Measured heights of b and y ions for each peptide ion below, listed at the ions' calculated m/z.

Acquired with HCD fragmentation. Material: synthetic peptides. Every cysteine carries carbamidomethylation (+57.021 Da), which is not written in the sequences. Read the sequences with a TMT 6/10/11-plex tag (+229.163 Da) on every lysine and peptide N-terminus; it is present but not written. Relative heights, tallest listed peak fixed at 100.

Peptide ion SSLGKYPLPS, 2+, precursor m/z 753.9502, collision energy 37
203.103 34 y_2
316.187 2 y_3
317.202 9 b_1
404.234 9 b_2
413.239 2 y_4
466.302 25 b_5(2+)
517.318 6 b_3
547.834 94 b_6(2+)
576.303 2 y_5
596.361 24 b_7(2+)
652.903 100 b_8(2+)
701.429 1 b_9(2+)
931.598 8 b_5
990.582 4 y_7
1094.661 7 b_6
1103.666 2 y_8
1190.698 2 y_9
1191.714 1 b_7
1304.798 2 b_8

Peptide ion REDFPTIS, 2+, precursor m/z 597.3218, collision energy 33
219.134 13 y_2
389.208 23 b_4(2+)
417.234 15 y_4
437.735 26 b_5(2+)
488.258 100 b_6(2+)
544.801 67 b_7(2+)
564.303 16 y_5
630.341 62 b_3
777.409 17 b_4
975.510 35 b_6

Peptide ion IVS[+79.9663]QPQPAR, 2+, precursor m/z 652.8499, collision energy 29
175.119 74 y_1
343.209 41 y_3
343.254 74 b_1
442.323 51 b_2
568.320 100 y_5
696.379 70 y_6
737.380 9 b_4
863.377 9 y_7
962.491 21 b_6
1130.581 6 b_8

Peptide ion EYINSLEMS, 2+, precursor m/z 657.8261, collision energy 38
106.050 9 y_1
237.090 30 y_2
359.213 25 b_1
522.276 60 b_2
635.360 61 b_3
749.403 64 b_4
836.435 100 b_5
949.519 26 b_6
1078.562 29 b_7

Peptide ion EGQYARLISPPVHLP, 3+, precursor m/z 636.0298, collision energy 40
116.071 18 y_1
229.155 10 y_2
359.213 4 b_1
416.234 4 b_2
467.751 7 b_6(2+)
524.293 6 b_7(2+)
544.293 8 b_3
580.835 11 b_8(2+)
624.351 99 b_9(2+)
672.877 26 b_10(2+)
721.404 100 b_11(2+)
770.938 93 b_12(2+)
839.467 6 b_13(2+)
1247.695 8 b_9

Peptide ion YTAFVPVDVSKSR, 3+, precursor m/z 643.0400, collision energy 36
175.119 12 y_1
393.234 12 b_1
403.258 100 y_5(2+)
494.281 6 b_2
558.832 38 y_8(2+)
565.318 31 b_3
608.367 6 y_9(2+)
712.387 56 b_4
767.943 12 y_12(2+)
805.509 12 y_5
811.455 44 b_5
877.000 6 b_12(2+)
920.536 12 y_6
1116.657 44 y_8
1122.603 12 b_8

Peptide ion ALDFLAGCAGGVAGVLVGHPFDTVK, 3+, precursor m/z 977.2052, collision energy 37
301.207 8 b_1
376.276 24 y_1
414.291 6 b_2
468.274 8 y_6(2+)
475.344 8 y_2
529.318 42 b_3
536.803 4 y_7(2+)
565.314 4 y_8(2+)
576.392 29 y_3
614.848 3 y_9(2+)
671.390 4 y_10(2+)
676.387 19 b_4
691.419 14 y_4
749.435 3 y_12(2+)
784.954 3 y_13(2+)
789.471 28 b_5
838.487 12 y_5
860.508 26 b_6
891.509 3 y_16(2+)
917.529 18 b_7
935.540 100 y_6
998.038 2 b_19(2+)
1035.554 1 y_19(2+)
1071.072 1 y_20(2+)
1072.599 6 y_7
1077.560 12 b_8
1129.620 22 y_8
1148.597 10 b_9
1177.612 2 b_22(2+)
1201.149 1 y_22(2+)
1205.619 6 b_10
1228.689 8 y_9
1262.640 18 b_11
1341.773 7 y_10
1361.708 9 b_12
1432.746 6 b_13
1489.767 7 b_14
1497.863 3 y_12
1568.900 3 y_13
1588.835 5 b_15
1701.920 3 b_16
1800.988 2 b_17
1858.009 2 b_18

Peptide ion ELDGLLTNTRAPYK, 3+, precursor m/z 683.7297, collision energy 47
318.700 7 y_3(2+)
359.213 100 b_1
376.276 90 y_1
472.297 27 b_2
539.339 42 y_2
587.324 87 b_3
636.392 82 y_3
644.345 92 b_4
671.880 3 b_10(2+)
707.429 27 y_4
731.933 9 y_11(2+)
757.429 75 b_5
870.513 18 b_6
971.561 3 b_7